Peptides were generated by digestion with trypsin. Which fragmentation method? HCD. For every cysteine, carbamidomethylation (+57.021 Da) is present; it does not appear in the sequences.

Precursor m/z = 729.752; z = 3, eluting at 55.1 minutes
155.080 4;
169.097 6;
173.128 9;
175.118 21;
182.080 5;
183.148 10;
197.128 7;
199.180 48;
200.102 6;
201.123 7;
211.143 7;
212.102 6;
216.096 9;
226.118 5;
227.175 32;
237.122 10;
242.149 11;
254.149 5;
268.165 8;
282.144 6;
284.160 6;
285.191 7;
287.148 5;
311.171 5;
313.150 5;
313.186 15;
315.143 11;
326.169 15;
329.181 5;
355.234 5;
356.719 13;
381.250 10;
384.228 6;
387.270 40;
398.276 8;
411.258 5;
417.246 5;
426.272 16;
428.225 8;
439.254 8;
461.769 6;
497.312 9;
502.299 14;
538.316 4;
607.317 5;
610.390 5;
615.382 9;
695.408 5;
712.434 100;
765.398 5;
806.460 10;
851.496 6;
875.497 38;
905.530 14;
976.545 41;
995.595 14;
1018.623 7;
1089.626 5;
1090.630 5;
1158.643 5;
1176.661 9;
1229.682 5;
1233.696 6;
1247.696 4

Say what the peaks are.
173.13 = internal SL-CO | 175.12 = y1 | 183.15 = internal PL-CO | 199.18 = a2 | 200.10 = internal AGA | 201.12 = internal SL | 211.14 = internal PL | 227.18 = b2 | 242.15 = internal LAG | 313.19 = internal LAGA | 326.17 = internal PLD | 355.23 = b4 | 356.72 = y6++ | 387.27 = y3 | 398.28 = a5 | 426.27 = b5 | 439.25 = internal PLDL | 502.30 = y4 | 610.39 = b7 | 615.38 = y5 | 695.41 = y6-NH3 | 712.43 = y6 | 851.50 = b10-H2O | 875.50 = y7 | 976.55 = y8 | 1089.63 = y9 | 1090.63 = y9 iso1 | 1158.64 = y10-H2O | 1176.66 = y10 | 1229.68 = y11-H2O | 1247.70 = y11

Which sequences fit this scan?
{"LLAGALAGTTAASLTYPLDLVR": "99%"}